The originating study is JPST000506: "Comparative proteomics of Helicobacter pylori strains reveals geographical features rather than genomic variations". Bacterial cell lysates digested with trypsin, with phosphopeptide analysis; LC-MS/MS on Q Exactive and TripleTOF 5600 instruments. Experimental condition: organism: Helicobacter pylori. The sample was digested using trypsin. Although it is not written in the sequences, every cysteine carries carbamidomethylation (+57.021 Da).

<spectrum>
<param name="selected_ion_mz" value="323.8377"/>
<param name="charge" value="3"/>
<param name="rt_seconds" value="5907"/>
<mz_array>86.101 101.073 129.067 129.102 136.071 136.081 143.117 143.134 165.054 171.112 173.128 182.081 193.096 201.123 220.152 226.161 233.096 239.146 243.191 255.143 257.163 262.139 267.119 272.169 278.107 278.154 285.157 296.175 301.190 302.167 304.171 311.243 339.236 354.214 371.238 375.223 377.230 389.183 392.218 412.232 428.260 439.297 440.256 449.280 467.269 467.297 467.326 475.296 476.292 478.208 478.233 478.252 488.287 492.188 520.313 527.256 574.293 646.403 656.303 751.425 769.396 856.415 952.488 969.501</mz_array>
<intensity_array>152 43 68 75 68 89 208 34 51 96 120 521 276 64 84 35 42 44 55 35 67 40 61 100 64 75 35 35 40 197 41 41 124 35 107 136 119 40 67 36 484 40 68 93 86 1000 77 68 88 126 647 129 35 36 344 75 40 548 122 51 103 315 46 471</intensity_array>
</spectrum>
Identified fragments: 412.232 y3+; 527.256 y4+; 656.303 y5+; 769.396 y6+; 856.415 y7+; 201.123 b2+; 129.102 y1-H2O+; 257.163 y2-H2O+; 173.128 a2+; 969.501 precursor+
Potential peptides:
- LSLEDHQK [very likely]
PTMs: none
Elemental formula: C41H68N12O15
Monoisotopic mass: 968.4927 Da
Error: -1.5 ppm
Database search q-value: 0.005
Observed mass: 968.491 Da
Order not fixed by the main ion series: H6-K8